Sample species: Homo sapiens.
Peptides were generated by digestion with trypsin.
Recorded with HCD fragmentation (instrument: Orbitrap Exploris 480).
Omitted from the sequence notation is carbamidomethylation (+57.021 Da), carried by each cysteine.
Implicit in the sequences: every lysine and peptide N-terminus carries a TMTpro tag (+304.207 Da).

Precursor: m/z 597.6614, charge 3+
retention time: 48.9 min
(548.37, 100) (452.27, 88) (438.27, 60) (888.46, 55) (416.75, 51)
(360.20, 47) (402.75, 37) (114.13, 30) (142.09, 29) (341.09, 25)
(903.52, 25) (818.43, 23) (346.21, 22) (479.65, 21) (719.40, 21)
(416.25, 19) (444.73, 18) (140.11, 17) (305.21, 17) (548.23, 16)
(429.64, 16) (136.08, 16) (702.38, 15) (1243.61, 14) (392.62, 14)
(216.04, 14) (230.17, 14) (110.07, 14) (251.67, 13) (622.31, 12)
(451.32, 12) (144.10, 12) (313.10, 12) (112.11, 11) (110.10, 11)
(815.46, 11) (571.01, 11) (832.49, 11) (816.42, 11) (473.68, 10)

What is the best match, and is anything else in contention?
REELAPY[Phospho]PK
Confidence: 0.99

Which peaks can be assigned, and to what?
548.37 y2 | 452.27 b5++ | 888.46 y4 | 416.75 b4++ | 360.20 b3++ | 341.09 int. PY[Phospho] | 903.52 b5 | 719.40 b3 | 444.73 y4++ | 305.21 intact tag | 136.08 imm Y | 702.38 b3-NH3 | 1243.61 b7 | 216.04 imm Y(ph) | 622.31 b7++ | 451.32 y1 | 313.10 int. PY[Phospho]-CO | 815.46 b4-NH3 | 832.49 b4

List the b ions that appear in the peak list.
b3, b4, b5 and b7.